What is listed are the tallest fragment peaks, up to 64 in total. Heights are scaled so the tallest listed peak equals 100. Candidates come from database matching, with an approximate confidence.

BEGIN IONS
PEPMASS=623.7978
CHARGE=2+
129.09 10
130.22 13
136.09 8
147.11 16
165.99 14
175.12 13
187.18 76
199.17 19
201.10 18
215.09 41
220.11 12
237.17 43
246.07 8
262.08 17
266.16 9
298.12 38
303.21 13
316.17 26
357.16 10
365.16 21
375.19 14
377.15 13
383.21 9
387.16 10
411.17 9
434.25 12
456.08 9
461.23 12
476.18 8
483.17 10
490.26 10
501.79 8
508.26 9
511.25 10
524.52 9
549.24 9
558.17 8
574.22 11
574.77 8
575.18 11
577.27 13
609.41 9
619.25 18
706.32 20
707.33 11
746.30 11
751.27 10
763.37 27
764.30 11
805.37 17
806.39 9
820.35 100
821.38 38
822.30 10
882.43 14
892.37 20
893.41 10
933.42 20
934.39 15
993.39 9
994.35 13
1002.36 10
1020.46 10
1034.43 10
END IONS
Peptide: VHQMGGFDIDK [highly likely, 90%]
Modified residues: none | Formula: C54H83N15O17S | Precursor mass error: -0.1 ppm | Backbone bonds with an ion: 8 of 10 | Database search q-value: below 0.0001 | Protein: Nitroreductase (Tery_3562, Q10YM8) | Residues: 128-138 | Protein's organism: Trichodesmium erythraeum | Order not shown by the fragments: G5-F7
Matched peaks: 147.11 = y(1) | 262.08 = y(2) | 375.19 = y(3) | 490.26 = y(4) | 751.27 = y(7) | 882.43 = y(8) | 574.22 = y(10)++ | 237.17 = b(2) | 365.16 = b(3) | 129.09 = y(1)-H2O | 357.16 = y(3)-H2O | 619.25 = y(5)-H2O | 993.39 = y(9)-NH3

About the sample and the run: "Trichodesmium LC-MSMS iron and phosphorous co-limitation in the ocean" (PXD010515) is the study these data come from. Material from Trichodesmium erythraeum IMS101 was analysed. The sample: strain: IMS101. The sample was digested using trypsin. Spectrometer: Orbitrap Fusion. Expect fragment mass errors of up to 0.5 m/z.